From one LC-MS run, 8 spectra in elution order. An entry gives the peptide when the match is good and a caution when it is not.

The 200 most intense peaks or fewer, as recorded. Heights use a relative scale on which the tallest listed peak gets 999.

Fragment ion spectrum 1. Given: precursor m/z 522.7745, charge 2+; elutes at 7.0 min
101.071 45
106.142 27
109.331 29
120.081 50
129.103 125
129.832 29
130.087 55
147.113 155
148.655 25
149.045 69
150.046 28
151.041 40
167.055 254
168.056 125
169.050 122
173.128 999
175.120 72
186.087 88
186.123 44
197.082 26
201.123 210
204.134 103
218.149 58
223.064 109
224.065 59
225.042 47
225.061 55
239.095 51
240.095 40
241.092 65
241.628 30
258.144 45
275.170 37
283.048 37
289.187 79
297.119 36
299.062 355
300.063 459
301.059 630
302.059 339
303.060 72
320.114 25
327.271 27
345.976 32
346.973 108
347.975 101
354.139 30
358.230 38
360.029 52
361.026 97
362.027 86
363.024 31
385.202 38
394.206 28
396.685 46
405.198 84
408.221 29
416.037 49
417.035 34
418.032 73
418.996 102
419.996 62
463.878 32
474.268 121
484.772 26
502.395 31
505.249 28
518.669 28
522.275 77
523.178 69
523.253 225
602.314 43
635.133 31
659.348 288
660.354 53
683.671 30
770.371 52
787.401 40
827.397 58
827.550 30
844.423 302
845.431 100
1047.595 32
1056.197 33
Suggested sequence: SLGQGQGQAAK
Assignment confidence: confident
Chemical formula: C42H73N15O16
Neutral mass: 1043.534 Da
Marked peaks: imm(Q) at 101.071; y(1)-18 at 129.103; y(1)-17 at 130.087; y(1) at 147.113; a(2) at 173.128; b(2) at 201.123; y(2) at 218.149; b(3) at 258.144; y(3) at 289.187; y(8)^2 at 394.206; y(5) at 474.268; y(6) at 602.314; y(7) at 659.348; y(7)+i at 660.354; y(8)-17 at 770.371; y(8) at 787.401; b(9) at 827.397; y(9) at 844.423; y(9)+i at 845.431

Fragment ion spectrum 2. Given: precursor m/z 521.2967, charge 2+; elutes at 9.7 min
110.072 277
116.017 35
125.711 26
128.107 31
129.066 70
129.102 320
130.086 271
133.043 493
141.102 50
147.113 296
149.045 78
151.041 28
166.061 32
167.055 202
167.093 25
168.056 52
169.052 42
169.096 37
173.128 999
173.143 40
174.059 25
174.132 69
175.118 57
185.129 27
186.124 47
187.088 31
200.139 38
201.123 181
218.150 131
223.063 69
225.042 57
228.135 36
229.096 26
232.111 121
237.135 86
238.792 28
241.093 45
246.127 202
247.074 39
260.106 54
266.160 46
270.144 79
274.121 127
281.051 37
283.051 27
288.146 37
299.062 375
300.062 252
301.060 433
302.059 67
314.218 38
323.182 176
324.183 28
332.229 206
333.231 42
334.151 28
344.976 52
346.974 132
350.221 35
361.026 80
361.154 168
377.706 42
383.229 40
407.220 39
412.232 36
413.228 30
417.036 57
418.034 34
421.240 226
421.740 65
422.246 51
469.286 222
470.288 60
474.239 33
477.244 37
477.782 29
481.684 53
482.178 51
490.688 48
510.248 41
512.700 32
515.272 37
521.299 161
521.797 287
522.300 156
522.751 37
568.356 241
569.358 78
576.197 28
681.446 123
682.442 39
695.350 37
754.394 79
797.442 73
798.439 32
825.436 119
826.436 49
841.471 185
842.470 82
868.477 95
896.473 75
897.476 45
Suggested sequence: SLC(+57.02)IVHK(+57.02)K
Assignment confidence: leaning
Neutral mass: 1040.579 Da
Marked peaks: imm(H) at 110.072; y(1)-18 at 129.102; y(1)-17 at 130.086; imm(C(cam)) at 133.043; y(1) at 147.113; a(2) at 173.128; a(2)+i at 174.132; b(2) at 201.123; y(2)-18 at 314.218; y(2) at 332.229; y(2)+i at 333.231; int(IVH) at 350.221; b(3) at 361.154; y(6)^2 at 421.240; y(6)^2+i at 421.740; y(6)^2+2i at 422.246; y(3) at 469.286; y(3)+i at 470.288; b(4) at 474.239; y(7)^2 at 477.782; int(C(+57.02)IVH) at 510.248; prec^2 at 521.299; y(4) at 568.356; y(4)+i at 569.358; y(5) at 681.446; y(6) at 841.471; y(6)+i at 842.470

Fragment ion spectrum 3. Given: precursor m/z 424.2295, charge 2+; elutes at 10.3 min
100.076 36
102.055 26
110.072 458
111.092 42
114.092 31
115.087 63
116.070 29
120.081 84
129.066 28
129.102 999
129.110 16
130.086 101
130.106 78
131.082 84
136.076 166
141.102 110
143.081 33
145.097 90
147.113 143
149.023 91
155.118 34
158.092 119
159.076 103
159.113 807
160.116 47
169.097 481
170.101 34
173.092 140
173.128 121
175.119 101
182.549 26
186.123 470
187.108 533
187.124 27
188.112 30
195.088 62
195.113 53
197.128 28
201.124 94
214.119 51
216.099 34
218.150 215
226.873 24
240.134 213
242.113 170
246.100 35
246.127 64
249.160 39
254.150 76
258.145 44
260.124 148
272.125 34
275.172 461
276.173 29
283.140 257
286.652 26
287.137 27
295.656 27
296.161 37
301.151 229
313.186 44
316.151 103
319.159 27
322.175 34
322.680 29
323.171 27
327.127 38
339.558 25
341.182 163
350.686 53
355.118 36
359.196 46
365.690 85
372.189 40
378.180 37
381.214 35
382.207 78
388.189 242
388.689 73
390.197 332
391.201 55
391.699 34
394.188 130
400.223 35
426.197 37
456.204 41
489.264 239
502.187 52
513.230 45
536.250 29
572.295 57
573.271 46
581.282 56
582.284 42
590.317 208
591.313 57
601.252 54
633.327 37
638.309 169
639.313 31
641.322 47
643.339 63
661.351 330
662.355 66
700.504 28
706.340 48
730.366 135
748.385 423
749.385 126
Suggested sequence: VSATVDGKA
Assignment confidence: confident
Chemical formula: C35H62N10O14
Neutral mass: 846.444 Da
Marked peaks: int(SA-28) at 131.082; int(AT-28) at 145.097; int(SA) at 159.076; a(2) at 159.113; a(2)+i at 160.116; b(2)-18 at 169.097; b(2)-18+i at 170.101; int(AT) at 173.092; int(GK) at 186.123; b(2) at 187.108; int(GK)+i at 187.124; b(2)+i at 188.112; y(2)-17 at 201.124; y(2) at 218.150; b(3)-18 at 240.134; int(SAT-18) at 242.113; b(3) at 258.145; int(SAT) at 260.124; int(VDG) at 272.125; y(3) at 275.172; y(3)+i at 276.173; y(6)-18^2 at 286.652; int(DGK) at 301.151; int(TVD) at 316.151; y(7)-18^2 at 322.175; y(7)-18^2+i at 322.680; b(4)-18 at 341.182; b(4) at 359.196; y(8)-18^2 at 365.690; y(4)-18 at 372.189; y(4) at 390.197; y(4)+i at 391.201; y(5) at 489.264; y(6) at 590.317; y(7)-18 at 643.339; y(7) at 661.351; y(7)+i at 662.355; y(8)-18 at 730.366; y(8) at 748.385; y(8)+i at 749.385

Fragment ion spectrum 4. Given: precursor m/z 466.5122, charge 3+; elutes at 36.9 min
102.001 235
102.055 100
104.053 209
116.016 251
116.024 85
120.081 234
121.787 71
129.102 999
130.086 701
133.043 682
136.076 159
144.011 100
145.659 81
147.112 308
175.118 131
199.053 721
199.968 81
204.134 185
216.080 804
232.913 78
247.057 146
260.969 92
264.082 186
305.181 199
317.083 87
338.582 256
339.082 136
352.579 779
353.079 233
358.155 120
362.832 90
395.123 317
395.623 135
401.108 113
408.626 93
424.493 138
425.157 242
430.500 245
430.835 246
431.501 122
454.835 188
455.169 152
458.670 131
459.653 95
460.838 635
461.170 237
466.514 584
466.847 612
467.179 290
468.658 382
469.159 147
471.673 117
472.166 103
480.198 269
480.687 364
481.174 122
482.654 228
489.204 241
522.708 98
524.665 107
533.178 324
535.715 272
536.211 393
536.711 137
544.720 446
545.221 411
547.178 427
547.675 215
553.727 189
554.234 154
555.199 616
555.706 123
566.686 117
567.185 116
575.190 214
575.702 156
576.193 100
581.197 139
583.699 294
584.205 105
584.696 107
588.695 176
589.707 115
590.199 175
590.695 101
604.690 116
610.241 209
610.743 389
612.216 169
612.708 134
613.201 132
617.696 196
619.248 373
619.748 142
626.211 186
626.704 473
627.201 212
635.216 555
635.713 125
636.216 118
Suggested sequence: C(+57.02)MEMNLFETGK and a calcium ion in place of two protons (+37.947 Da), position not fixed by the fragments
Assignment confidence: fairly confident
Neutral mass: 1396.515 Da
Marked peaks: imm(E) at 102.055; imm(M) at 104.053; imm(F) at 120.081; y(1)-18 at 129.102; y(1)-17 at 130.086; a(1) at 133.043; y(1) at 147.112; y(2) at 204.134; a(2) at 264.082; y(3) at 305.181; y(6)-17^2 at 358.155; prec-17^3 at 460.838; prec-17^3+i at 461.170; prec^3 at 466.514; prec^3+i at 466.847; prec^3+2i at 467.179; y(4) at 472.166; y(8)-18^2 at 480.198; y(8)^2 at 489.204; y(9)-18^2 at 544.720; y(9)-18^2+i at 545.221; y(9)^2 at 553.727; y(9)^2+i at 554.234; y(10)-18^2 at 610.241

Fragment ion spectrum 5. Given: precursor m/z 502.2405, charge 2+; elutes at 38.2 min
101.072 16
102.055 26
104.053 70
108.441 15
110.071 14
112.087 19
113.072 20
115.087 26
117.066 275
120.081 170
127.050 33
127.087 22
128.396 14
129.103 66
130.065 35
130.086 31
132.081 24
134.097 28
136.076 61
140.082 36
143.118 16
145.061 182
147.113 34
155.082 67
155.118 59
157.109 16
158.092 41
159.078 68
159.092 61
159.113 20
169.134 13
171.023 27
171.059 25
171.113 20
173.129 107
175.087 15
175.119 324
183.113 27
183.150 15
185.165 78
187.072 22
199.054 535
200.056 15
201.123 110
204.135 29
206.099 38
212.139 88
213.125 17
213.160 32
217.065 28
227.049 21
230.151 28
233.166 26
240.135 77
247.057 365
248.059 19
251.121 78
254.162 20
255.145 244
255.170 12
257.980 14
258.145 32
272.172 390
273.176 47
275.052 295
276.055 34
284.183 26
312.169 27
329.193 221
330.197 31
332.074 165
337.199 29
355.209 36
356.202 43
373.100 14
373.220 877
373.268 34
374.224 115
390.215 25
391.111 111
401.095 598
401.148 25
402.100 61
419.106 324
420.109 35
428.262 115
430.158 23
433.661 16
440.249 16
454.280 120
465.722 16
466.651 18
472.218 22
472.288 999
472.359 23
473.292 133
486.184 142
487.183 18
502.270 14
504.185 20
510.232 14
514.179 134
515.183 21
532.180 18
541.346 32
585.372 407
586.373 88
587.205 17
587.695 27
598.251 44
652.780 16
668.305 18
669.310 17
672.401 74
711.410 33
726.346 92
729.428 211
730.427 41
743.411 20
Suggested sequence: C(+39.99)MGSLVTPR
Assignment confidence: leaning
Neutral mass: 1002.466 Da
Marked peaks: imm(M) at 104.053; imm(R-17) at 112.087; int(GS-28) at 117.066; int(GS-18) at 127.050; int(GS) at 145.061; y(1)-18 at 157.109; y(1)-17 at 158.092; int(SL-28) at 173.129; y(1) at 175.119; int(SL-18) at 183.113; int(LV-28) at 185.165; int(SL) at 201.123; int(LV) at 213.160; int(GSL-18) at 240.135; a(2) at 247.057; a(2)+i at 248.059; y(2)-18 at 254.162; y(2)-17 at 255.145; int(GSL) at 258.145; y(2) at 272.172; y(2)+i at 273.176; b(2) at 275.052; b(2)+i at 276.055; y(5)-18^2 at 284.183; b(3) at 332.074; y(3)-18 at 355.209; y(3) at 373.220; y(3)+i at 374.224; a(4) at 391.111; b(4)-18 at 401.095; b(4)-18+i at 402.100; b(4) at 419.106; b(4)+i at 420.109; y(4)-18 at 454.280; y(4) at 472.288; y(4)+i at 473.292; b(5)-18 at 514.179; b(5)-18+i at 515.183; y(5) at 585.372; y(5)+i at 586.373; y(6) at 672.401; y(7)-18 at 711.410; y(7) at 729.428; y(7)+i at 730.427

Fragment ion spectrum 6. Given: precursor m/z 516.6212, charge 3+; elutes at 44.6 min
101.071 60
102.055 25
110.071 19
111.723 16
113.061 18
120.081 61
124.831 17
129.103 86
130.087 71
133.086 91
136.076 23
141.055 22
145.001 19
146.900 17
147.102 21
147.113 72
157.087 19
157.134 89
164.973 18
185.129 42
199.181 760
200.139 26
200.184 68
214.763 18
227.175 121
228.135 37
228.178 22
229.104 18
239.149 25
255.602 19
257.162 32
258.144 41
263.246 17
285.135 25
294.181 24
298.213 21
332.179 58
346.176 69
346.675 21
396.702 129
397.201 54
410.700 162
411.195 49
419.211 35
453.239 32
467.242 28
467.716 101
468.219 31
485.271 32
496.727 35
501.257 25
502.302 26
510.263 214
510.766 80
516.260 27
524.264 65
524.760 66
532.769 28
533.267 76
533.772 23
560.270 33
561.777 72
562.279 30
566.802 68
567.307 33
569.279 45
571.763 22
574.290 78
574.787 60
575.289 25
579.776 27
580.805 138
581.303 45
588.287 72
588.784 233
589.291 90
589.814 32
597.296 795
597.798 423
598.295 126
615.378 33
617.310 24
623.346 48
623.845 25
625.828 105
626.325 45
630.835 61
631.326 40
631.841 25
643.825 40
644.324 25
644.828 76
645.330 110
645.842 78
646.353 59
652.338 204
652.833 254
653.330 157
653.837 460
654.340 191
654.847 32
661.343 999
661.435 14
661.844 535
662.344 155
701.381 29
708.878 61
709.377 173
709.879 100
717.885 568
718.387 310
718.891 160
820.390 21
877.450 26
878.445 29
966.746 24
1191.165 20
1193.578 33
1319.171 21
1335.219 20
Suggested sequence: IIAIQNEILNLQK plus a calcium ion in place of two protons (+37.947 Da), site not determined
Assignment confidence: fairly confident
Neutral mass: 1546.842 Da
Marked peaks: imm(Q) at 101.071; y(1)-18 at 129.103; y(1)-17 at 130.087; y(1) at 147.113; int(IA-28) at 157.134; int(IA) at 185.129; a(2) at 199.181; int(LN-28) at 200.139; a(2)+i at 200.184; b(2) at 227.175; int(LN) at 228.135; b(2)+i at 228.178; y(2)-18 at 257.162; y(2)-17 at 258.144; b(3) at 298.213; y(4)-17 at 485.271; y(4) at 502.302; y(9)-18^2 at 560.270; y(9)^2 at 569.279; y(5) at 615.378; y(10)-17^2 at 617.310; y(10)^2 at 625.828; y(10)^2+i at 626.325; y(11)-18^2 at 652.338; y(11)-17^2 at 652.833; y(11)-17^2+i at 653.330; y(11)^2 at 661.343; y(11)^2+i at 661.844; y(11)^2+2i at 662.344; y(12)-18^2 at 708.878; y(12)-17^2 at 709.377; y(12)-17^2+i at 709.879; y(12)^2 at 717.885; y(12)^2+i at 718.387; y(12)^2+2i at 718.891; b(7) at 820.390; y(7)-18 at 877.450; y(7)-17 at 878.445

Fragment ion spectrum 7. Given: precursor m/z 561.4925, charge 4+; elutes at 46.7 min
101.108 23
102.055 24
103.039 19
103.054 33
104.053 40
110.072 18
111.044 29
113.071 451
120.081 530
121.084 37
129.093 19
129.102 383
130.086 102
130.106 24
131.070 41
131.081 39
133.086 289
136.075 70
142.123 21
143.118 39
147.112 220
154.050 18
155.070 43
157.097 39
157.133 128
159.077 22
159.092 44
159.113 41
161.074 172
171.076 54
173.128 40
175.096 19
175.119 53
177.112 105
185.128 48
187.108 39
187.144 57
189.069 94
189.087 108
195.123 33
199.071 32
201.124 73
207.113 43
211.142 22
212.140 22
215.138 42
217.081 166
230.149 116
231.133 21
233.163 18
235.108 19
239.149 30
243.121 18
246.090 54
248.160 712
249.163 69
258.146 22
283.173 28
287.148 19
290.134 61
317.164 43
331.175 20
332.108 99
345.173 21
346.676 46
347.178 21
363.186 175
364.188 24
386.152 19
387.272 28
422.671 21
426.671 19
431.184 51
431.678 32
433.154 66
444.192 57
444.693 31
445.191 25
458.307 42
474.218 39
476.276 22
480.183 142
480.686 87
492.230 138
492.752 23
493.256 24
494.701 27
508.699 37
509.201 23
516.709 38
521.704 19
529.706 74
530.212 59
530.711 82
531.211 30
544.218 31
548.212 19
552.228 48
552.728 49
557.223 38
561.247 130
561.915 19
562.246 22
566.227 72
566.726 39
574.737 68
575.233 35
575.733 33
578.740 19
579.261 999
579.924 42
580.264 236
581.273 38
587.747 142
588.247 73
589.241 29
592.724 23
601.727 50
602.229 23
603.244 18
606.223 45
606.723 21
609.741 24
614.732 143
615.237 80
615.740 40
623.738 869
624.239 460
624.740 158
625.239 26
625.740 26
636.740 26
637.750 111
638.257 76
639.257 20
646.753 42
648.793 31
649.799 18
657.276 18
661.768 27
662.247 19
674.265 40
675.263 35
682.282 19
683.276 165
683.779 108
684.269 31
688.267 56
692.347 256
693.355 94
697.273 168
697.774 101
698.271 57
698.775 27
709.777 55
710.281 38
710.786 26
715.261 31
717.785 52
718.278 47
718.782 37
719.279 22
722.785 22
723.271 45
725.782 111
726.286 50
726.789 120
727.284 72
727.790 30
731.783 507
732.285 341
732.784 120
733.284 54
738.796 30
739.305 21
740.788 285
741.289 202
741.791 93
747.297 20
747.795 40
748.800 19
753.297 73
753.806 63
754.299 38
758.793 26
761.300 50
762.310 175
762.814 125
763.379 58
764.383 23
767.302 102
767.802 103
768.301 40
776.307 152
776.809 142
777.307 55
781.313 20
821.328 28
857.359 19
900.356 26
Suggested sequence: GMGVVSAFGDTADFSAISEDTK + a calcium ion in place of two protons (+37.947 Da) (site open)
Assignment confidence: fairly confident
Neutral mass: 2241.941 Da
Marked peaks: imm(K) at 101.108; imm(E) at 102.055; imm(M) at 104.053; imm(F) at 120.081; imm(F)+i at 121.084; y(1)-18 at 129.102; y(1)-17 at 130.086; y(1)-18+i at 130.106; y(1) at 147.112; a(2) at 161.074; b(2) at 189.069; y(2)-18 at 230.149; y(2)-17 at 231.133; b(3) at 246.090; y(2) at 248.160; y(2)+i at 249.163; int(VSA) at 258.146; y(5)^2 at 290.134; int(SED) at 332.108; y(3)-18 at 345.173; y(6)^2 at 346.676; y(6)^2+i at 347.178; y(3) at 363.186; y(3)+i at 364.188; int(SEDT) at 433.154; int(ISED) at 445.191; y(4)-18 at 474.218; y(4) at 492.230; y(5) at 579.261; y(5)+i at 580.264; y(6) at 692.347; y(6)+i at 693.355; y(14)-18^2 at 738.796; y(14)^2 at 747.795; y(7) at 763.379; y(7)+i at 764.383; y(15)^2 at 821.328

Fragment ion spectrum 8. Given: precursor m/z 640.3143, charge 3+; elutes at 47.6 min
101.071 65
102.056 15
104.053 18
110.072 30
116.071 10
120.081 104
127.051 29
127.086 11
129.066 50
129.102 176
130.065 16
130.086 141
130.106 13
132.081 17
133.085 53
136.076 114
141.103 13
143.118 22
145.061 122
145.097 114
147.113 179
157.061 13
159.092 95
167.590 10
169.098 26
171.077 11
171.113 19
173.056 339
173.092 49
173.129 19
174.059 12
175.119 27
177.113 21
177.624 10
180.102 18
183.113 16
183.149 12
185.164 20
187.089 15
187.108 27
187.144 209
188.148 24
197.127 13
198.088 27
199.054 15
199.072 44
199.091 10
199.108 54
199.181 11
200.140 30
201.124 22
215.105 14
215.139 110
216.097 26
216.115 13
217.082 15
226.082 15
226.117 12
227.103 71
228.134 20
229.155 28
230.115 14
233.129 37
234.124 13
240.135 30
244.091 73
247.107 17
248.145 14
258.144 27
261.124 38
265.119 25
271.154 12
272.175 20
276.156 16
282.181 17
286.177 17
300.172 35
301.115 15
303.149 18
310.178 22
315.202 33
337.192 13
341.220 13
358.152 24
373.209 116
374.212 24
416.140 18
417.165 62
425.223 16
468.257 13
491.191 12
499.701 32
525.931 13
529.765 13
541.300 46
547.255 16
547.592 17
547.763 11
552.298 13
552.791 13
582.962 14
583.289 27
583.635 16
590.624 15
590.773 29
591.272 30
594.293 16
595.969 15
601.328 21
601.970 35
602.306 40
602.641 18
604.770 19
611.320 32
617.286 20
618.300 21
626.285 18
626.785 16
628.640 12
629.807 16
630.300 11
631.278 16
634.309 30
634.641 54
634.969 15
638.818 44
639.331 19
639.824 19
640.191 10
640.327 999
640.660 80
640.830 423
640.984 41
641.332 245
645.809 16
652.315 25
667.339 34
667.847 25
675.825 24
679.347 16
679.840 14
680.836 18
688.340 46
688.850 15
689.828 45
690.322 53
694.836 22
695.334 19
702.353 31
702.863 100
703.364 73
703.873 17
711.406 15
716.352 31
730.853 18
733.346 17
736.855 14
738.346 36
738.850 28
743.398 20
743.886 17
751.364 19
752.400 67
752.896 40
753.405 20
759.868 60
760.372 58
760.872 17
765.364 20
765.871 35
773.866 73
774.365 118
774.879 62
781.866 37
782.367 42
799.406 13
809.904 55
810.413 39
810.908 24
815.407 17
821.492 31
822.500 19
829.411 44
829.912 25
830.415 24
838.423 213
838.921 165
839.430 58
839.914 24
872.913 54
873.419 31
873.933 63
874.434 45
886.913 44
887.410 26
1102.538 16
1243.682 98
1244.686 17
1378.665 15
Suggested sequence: no confident match
Neutral mass: 1917.921 Da

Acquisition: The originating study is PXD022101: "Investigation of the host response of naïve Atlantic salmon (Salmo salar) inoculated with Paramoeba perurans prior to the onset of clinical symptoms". The sample under study is from Salmo salar. The sample: material: blood serum. The protein sample was treated with trypsin for digestion. Mass spectrometer Q Exactive, fragmentation HCD.